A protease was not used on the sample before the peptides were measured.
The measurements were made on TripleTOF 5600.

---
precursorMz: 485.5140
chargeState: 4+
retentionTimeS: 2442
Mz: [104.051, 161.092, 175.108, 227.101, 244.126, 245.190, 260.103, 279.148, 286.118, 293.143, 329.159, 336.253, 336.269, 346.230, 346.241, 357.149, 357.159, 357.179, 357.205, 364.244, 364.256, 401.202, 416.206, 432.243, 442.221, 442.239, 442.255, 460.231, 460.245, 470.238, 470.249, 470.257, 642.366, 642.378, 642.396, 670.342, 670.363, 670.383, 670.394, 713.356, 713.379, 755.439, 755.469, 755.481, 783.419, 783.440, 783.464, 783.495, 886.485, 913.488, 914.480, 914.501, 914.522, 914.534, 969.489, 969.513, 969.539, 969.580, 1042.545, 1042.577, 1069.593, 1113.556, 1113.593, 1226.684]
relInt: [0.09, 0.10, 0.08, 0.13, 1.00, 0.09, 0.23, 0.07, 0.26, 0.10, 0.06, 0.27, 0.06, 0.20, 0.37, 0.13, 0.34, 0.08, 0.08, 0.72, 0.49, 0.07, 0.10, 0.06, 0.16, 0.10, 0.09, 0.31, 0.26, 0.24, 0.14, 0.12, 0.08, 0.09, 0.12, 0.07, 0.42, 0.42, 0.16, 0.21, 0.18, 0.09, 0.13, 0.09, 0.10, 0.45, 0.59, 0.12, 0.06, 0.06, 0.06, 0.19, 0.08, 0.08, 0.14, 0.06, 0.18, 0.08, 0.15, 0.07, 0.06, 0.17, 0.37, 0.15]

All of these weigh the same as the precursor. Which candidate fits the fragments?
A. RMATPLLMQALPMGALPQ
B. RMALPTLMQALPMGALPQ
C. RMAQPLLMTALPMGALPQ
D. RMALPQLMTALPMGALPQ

Final answer: A, RMATPLLMQALPMGALPQ.

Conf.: confident, 99%
Ion assignments: 244.126 = y(2), 783.464 = b(7), 670.363 = b(6), 1113.593 = b(10), 357.159 = int. PMGA, 460.231 = b(4), 286.118 = int. PMG, 470.238 = int. PMGAL, 260.103 = int. MGA, 713.356 = y(7), 914.501 = b(8), 442.221 = b(4)-H2O, 1226.684 = b(11), 1042.545 = b(9), 227.101 = y(2)-NH3, 783.419 = b(15)-NH3++, 104.051 = Imm-M, 357.205 = y(3), 642.366 = a(6), 279.148 = b(5)++, 886.485 = a(8), 432.243 = a(4)